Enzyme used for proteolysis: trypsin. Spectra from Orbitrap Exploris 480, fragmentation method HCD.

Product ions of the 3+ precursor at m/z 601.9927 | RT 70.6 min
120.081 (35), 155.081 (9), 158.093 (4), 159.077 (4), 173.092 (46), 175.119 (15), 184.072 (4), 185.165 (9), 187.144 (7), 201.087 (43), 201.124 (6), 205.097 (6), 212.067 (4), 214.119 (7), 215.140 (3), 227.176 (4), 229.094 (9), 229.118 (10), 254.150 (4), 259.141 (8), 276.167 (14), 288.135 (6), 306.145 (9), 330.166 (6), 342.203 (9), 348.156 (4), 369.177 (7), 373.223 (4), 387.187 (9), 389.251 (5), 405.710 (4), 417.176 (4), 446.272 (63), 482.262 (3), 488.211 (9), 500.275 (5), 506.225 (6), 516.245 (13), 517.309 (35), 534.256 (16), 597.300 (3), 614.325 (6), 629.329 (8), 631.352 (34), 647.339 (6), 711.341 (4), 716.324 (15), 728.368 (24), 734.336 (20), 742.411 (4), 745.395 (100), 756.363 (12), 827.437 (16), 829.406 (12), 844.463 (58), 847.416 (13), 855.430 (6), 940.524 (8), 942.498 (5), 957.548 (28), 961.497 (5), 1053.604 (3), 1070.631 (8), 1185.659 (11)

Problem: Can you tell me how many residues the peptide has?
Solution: Residue count: 17.

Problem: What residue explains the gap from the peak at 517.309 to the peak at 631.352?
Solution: Subtraction gives 114.043, which matches the residue mass of asparagine (N) (114.043).

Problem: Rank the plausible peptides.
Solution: AEFGTIDILVNNAGITR, near certain, 99%

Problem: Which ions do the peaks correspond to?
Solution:
745.395 y7+
446.272 y4+
844.463 y8+
173.092 a2+
201.087 b2+
517.309 y5+
120.081 immonium F
631.352 y6+
957.548 y9+
728.368 y7-NH3+
734.336 b7+
827.437 y8-NH3+
716.324 b7-H2O+
175.119 y1+
276.167 y2+
847.416 b8+
829.406 b8-H2O+
1185.659 y11+
229.118 int. ID
342.203 int. IDI
229.094 int. NN
488.211 b5-H2O+
306.145 int. FGT
387.187 int. GTID
259.141 y2-NH3+
940.524 y9-NH3+
1070.631 y10+
187.144 int. TI-CO
214.119 int. VN
201.124 int. ID-CO
506.225 b5+
288.135 int. FGT-H2O
614.325 y6-NH3+
330.166 int. TID
205.097 int. FG
942.498 b9-H2O+
389.251 y3+
348.156 b3+
227.176 int. IL
158.093 y1-NH3+
159.077 int. GT
215.140 int. TI
1053.604 y10-NH3+

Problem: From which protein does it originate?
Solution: 3-oxoacyl-[acyl-carrier-protein] reductase (fabG, A0A857DLU7), residues 78 to 94.